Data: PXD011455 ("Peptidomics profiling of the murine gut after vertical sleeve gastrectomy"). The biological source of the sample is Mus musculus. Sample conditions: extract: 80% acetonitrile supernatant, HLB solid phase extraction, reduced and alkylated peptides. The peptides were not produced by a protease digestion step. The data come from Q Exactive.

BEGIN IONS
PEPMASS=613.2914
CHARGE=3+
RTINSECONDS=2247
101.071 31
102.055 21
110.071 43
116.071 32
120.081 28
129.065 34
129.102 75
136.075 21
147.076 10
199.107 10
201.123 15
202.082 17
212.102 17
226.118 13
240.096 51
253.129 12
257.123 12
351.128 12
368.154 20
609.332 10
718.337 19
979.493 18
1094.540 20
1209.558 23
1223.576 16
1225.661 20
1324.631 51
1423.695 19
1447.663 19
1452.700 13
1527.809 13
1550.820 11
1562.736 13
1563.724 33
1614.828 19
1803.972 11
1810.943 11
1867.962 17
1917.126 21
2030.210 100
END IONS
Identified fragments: 116.07: y(1), 253.13: y(2), 609.33: y(5), 1094.54: y(9), 1223.58: y(10), 1324.63: y(11), 1452.70: y(12), 718.34: y(12)-17^2+, 1562.74: y(13)-18, 1563.72: y(13)-17, 240.10: b(2)-18, 368.15: b(3)-18, 102.06: a(1), 101.07: Imm-Q, 110.07: Imm-H
Proposed peptide: EQQQTEDELQDKIHP, probability 0.99
Modifications: none
Elemental formula: C76H120N22O31
Calculated mass: 1836.8490 Da
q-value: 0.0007
Source protein: Beta-casein (CSN2, P02666)
Protein positions: 52-66
Species: Bos taurus
Stretches of unproven order: E1-Q3, D7-Q10, D11-I13